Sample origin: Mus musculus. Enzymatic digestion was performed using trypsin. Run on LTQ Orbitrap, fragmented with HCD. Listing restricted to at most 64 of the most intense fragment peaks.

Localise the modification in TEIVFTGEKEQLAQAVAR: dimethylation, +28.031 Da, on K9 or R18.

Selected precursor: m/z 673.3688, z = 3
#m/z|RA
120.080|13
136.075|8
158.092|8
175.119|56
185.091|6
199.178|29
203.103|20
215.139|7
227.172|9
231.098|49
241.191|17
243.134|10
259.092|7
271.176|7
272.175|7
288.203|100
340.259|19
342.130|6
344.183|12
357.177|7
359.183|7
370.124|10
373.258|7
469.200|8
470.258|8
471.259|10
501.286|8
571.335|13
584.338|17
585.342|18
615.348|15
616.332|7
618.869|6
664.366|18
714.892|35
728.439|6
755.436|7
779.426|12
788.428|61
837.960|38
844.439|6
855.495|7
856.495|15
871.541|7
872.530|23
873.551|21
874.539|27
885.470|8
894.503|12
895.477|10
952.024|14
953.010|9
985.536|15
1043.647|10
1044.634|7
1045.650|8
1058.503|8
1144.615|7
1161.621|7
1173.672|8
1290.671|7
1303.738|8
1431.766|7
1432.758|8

The modification is located at K9, i.e. TEIVFTGEK(+28.03)EQLAQAVAR. Putting the modification on K9 matches y(1) at 175.119, y(8) at 856.495 and y(9) at 985.536; putting it on R18 does not.

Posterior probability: 0.90
Peaks accounted for: Imm-F 120.080, y(1)-NH3 158.092, y(1) 175.119, a(2) 203.103, int(EI-CO) 215.139, b(2) 231.098, int(EI) 243.134, b(3) 344.183, y(10)²⁺ 571.335, y(6) 615.348, y(12)²⁺ 664.366, y(13)²⁺ 714.892, y(7) 728.439, y(14)-H2O²⁺ 779.426, y(14)²⁺ 788.428, y(15)²⁺ 837.960, y(8) 856.495, y(16)²⁺ 894.503, y(9) 985.536, b(11) 1290.671